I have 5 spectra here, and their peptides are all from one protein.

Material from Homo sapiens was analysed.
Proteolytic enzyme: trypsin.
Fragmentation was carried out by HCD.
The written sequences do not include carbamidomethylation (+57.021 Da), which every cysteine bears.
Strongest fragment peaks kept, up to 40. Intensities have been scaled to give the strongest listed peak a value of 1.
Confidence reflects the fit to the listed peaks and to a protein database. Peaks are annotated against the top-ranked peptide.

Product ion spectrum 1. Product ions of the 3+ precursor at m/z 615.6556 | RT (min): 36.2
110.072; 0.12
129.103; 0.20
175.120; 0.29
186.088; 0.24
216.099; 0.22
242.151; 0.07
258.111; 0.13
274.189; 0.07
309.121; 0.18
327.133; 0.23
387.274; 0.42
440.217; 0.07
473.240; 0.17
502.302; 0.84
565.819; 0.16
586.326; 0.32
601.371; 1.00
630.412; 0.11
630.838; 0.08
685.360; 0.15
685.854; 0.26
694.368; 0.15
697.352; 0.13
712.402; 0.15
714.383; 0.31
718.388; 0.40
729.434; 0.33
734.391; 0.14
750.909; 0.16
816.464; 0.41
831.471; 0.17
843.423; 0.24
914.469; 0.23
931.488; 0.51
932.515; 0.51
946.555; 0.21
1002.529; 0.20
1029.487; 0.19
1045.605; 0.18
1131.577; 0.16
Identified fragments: 175.120 -> y1, 216.099 -> internal SQ, 242.151 -> internal QL, 258.111 -> internal QE, 274.189 -> y2, 387.274 -> y3, 473.240 -> b4, 502.302 -> y4, 586.326 -> b5, 601.371 -> y5, 697.352 -> b6-NH3, 712.402 -> y6-NH3, 714.383 -> b6, 729.434 -> y6, 816.464 -> y7, 843.423 -> b7, 914.469 -> b8, 931.488 -> y8, 1002.529 -> y9, 1029.487 -> b9, 1131.577 -> y10
Hits:
1) KESQLQEADSQVDLVR (99%)

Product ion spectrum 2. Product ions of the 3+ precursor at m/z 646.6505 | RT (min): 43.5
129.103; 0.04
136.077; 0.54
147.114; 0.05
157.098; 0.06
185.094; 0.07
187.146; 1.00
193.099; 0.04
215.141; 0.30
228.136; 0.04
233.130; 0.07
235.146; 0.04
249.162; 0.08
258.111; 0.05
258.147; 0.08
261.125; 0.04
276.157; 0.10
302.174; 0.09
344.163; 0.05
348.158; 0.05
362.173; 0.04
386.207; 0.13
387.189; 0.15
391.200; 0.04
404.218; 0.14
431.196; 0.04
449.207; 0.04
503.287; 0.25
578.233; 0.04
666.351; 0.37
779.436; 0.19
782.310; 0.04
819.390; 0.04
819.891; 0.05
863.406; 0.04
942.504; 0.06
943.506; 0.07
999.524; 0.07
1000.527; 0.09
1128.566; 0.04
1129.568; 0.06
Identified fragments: 129.103 -> y1-H2O, 136.077 -> imm(Y), 147.114 -> y1, 157.098 -> internal SP-CO, 185.094 -> internal SP, 187.146 -> a2, 215.141 -> b2, 228.136 -> internal VQ, 233.130 -> internal PY-CO, 258.111 -> internal QE, 258.147 -> y2-H2O, 261.125 -> internal PY, 276.157 -> y2, 302.174 -> b3, 344.163 -> internal PYT-H2O, 348.158 -> internal SPY, 362.173 -> internal PYT, 386.207 -> y3-H2O, 387.189 -> y3-NH3, 391.200 -> internal YVQ, 404.218 -> y3, 449.207 -> internal SPYT, 503.287 -> y4, 666.351 -> y5, 779.436 -> y6, 942.504 -> y7, 999.524 -> y8, 1128.566 -> y9, 1129.568 -> y9+i
Hits:
1) TISPYTM(ox)EGYLYVQEK (99%)

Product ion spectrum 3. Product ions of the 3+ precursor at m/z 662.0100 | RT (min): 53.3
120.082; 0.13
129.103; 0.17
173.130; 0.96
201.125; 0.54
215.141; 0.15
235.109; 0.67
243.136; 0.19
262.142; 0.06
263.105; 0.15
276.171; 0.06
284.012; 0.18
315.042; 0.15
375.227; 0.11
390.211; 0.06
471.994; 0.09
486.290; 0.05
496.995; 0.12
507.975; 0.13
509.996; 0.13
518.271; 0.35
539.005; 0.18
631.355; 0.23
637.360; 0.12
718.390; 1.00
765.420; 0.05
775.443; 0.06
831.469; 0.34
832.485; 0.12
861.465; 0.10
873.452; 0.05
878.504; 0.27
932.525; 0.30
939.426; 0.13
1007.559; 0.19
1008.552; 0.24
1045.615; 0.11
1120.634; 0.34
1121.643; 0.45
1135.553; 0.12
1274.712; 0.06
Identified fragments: 120.082 -> imm(F), 173.130 -> internal IS-CO, 201.125 -> internal IS, 215.141 -> internal LT, 235.109 -> a2, 263.105 -> b2, 276.171 -> y2, 390.211 -> y3, 518.271 -> y4, 631.355 -> y5, 718.390 -> y6, 775.443 -> y13(2+), 831.469 -> y7, 861.465 -> y15(2+), 932.525 -> y8, 939.426 -> b8, 1045.615 -> y9, 1135.553 -> b10-H2O, 1274.712 -> y11
Hits:
1) DFGDFKTQLTISIQNTR (90%)

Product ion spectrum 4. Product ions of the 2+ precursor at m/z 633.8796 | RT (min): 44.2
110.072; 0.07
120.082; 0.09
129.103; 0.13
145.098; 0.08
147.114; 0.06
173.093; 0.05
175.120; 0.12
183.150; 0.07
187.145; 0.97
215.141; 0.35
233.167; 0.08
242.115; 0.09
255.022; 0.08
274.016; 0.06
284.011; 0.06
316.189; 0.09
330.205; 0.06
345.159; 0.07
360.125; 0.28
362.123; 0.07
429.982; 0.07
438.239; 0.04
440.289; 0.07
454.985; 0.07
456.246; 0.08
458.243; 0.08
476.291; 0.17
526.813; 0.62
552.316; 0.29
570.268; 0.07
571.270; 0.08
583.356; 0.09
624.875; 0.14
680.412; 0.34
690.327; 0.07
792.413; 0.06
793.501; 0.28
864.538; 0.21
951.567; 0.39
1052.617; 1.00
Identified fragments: 175.120 -> y1, 187.145 -> a2, 215.141 -> b2, 316.189 -> b3, 456.246 -> b5-H2O, 476.291 -> y8(2+), 526.813 -> y9(2+), 552.316 -> y4, 583.356 -> y10(2+), 624.875 -> precursor-H2O(2+), 680.412 -> y5, 793.501 -> y6, 864.538 -> y7, 951.567 -> y8, 1052.617 -> y9
Hits:
1) TITSALKTYLR (99%)

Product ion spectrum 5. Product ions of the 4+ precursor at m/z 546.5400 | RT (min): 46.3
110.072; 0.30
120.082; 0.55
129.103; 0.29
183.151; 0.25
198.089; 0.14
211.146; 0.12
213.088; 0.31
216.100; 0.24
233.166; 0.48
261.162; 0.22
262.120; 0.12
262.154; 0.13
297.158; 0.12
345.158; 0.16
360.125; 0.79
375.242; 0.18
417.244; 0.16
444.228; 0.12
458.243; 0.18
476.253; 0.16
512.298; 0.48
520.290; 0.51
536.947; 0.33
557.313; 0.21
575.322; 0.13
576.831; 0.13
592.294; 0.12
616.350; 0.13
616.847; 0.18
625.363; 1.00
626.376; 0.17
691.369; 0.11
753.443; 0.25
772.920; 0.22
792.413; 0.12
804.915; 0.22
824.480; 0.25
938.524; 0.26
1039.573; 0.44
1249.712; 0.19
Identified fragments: 110.072 -> imm(H), 120.082 -> imm(F), 183.151 -> internal PL-CO, 198.089 -> internal NT-H2O, 211.146 -> internal PL, 213.088 -> internal PD, 216.100 -> internal NT, 233.166 -> a2, 261.162 -> b2, 262.120 -> internal FN, 262.154 -> y2, 360.125 -> internal PDM(ox), 375.242 -> y3, 417.244 -> y11(3+), 458.243 -> b4-H2O, 476.253 -> b4, 512.298 -> y4, 520.290 -> y9(2+), 536.947 -> y14(3+), 557.313 -> b5-H2O, 575.322 -> b5, 576.831 -> y10(2+), 616.350 -> y11-H2O(2+), 616.847 -> y11-NH3(2+), 625.363 -> y11(2+), 753.443 -> y6, 772.920 -> y14-CH4SO(2+), 804.915 -> y14(2+), 824.480 -> y7, 938.524 -> y8, 1039.573 -> y9, 1249.712 -> y11
Hits:
1) IFNTVPDM(ox)PLTNAQLHLSR (99%)

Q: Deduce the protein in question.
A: Rho GTPase-activating protein 26 (ARHGAP26, Q9UNA1).

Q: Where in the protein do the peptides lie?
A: KESQLQEADSQVDLVR (156-171), DFGDFKTQLTISIQNTR (220-236), TISPYTMEGYLYVQEK (262-277), TITSALKTYLR (448-458), IFNTVPDMPLTNAQLHLSR (567-585).

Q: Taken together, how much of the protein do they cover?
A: Of the 814 residues in the protein, the peptides cover 79, or 10%.